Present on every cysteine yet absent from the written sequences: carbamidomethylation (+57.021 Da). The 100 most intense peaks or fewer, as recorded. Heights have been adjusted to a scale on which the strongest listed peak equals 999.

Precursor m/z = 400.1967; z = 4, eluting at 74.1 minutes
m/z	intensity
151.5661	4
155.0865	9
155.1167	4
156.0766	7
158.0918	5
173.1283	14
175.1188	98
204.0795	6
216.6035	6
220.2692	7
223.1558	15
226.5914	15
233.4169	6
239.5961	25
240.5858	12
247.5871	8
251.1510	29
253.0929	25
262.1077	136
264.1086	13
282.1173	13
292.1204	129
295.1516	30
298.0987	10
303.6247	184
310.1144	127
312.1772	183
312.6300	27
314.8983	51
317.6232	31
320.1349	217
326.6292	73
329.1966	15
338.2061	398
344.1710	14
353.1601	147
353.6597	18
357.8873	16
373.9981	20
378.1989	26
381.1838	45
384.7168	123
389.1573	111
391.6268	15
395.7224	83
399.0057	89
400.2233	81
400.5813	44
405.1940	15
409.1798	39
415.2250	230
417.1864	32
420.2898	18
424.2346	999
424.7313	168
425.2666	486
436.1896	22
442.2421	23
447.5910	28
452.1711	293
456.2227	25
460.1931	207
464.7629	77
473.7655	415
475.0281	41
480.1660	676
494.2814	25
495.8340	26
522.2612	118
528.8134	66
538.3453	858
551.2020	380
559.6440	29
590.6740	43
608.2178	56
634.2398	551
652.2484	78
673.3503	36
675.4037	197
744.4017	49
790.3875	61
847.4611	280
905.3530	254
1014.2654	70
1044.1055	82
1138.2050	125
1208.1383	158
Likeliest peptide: [Gln->pyro-Glu]-QAHCATVGDHLLHR (0.99)
Molecular formula: C67H104N24O20S | Calculated monoisotopic mass: 1596.7579 Da | Mass error: -0.2 ppm | Intensity explained: 71% | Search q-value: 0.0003 | Source protein: alanine--glyoxylate transaminase (LOC112287430, A9RWB7) | Protein positions: 379-392 | Organism: Physcomitrium patens | Residues the ladder does not order: Q1-H3
Assignments: 175.12 y1; 312.18 y2; 425.27 y3; 538.35 y4; 675.40 y5; 338.21 y5^2; 395.72 y6^2; 847.46 y7; 424.23 y7^2; 473.77 y8^2; 320.13 b3; 480.17 b4; 240.59 b4^2; 551.20 b5; 652.25 b6; 326.63 b6^2; 158.09 y1-NH3; 295.15 y2-NH3; 415.23 y7-H2O^2; 464.76 y8-H2O^2; 151.57 b3-H2O^2; 634.24 b6-H2O; 317.62 b6-H2O^2; 905.35 b9-H2O; 452.17 a4; 223.16 int(HL-CO); 251.15 int(HL); 253.09 int(DH); 298.10 int(HC); 310.11 int(GDH); 409.18 int(VGDH)

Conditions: Sample: Physcomitrium patens. Digest: trypsin. Acquisition instrument: LTQ Orbitrap Velos.